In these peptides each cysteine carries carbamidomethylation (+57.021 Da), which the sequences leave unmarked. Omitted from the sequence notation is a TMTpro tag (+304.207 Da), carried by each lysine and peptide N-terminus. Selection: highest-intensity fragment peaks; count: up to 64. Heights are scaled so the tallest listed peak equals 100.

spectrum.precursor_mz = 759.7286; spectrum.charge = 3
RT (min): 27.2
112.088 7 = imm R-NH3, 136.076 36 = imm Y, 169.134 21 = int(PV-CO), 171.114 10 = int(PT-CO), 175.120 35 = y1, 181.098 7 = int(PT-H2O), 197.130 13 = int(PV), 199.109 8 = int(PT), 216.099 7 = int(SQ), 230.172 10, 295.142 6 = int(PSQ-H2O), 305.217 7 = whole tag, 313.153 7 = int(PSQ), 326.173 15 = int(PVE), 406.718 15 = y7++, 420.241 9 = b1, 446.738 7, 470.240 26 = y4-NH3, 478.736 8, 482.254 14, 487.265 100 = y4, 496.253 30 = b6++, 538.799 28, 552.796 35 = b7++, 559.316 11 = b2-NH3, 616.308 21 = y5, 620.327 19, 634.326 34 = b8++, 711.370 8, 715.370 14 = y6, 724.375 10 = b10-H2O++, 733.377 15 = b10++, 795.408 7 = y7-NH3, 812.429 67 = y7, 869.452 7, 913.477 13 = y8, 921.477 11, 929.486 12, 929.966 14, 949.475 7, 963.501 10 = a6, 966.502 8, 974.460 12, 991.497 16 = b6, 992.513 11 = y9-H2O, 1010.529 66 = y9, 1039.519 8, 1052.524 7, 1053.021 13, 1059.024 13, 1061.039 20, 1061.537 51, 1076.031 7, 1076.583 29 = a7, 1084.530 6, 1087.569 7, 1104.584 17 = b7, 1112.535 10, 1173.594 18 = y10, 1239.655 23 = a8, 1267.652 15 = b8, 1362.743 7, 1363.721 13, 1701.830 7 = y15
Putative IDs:
1) DRPCSAIYPTPVEPSQR 99%
Modified residues: only the fixed ones
Precursor error: +4.2 ppm
Matched intensity: 71%
Bond coverage: 11 of 16
Observed mass: 2276.164 Da
Stretches of unproven order: P3-A6, P14-Q16

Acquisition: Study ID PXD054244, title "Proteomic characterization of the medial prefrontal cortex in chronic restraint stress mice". The sample originates from Mus musculus. The digesting enzyme was trypsin. Spectrometer: Orbitrap Fusion Lumos.